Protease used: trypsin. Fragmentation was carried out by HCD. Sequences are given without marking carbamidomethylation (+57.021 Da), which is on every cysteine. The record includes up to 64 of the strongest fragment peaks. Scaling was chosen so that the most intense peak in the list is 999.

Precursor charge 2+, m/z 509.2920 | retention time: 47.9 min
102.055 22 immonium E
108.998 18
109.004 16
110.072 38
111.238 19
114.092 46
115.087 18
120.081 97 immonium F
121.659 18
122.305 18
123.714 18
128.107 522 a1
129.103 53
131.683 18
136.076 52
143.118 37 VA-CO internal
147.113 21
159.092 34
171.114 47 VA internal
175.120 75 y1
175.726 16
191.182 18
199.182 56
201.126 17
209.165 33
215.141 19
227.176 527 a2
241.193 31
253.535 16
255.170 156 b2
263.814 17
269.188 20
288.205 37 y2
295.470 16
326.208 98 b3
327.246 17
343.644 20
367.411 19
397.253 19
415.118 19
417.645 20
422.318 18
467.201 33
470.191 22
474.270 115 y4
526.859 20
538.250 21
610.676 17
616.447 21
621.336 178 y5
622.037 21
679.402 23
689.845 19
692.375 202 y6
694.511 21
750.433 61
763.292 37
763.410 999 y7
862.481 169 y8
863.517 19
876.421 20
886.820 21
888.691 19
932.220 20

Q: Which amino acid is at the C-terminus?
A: Arginine (R).

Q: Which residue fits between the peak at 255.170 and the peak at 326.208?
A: The gap equals 71.038 and corresponds to alanine (A), which has a residue mass of 71.037.

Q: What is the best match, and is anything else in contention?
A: [+42.0106]-LVAAFGELR (confidence 99%)

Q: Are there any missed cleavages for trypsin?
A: None.

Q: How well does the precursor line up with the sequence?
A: The m/z should be 509.2900 in theory, so the error is +3.9 ppm.

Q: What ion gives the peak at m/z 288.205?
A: m/z 288.205 corresponds to y2, i.e. the last 2 residues (LR), charge 1+.

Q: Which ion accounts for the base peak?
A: The peak at m/z 763.410 comes from y7, that is, the last 7 residues (AAFGELR), charge 1+.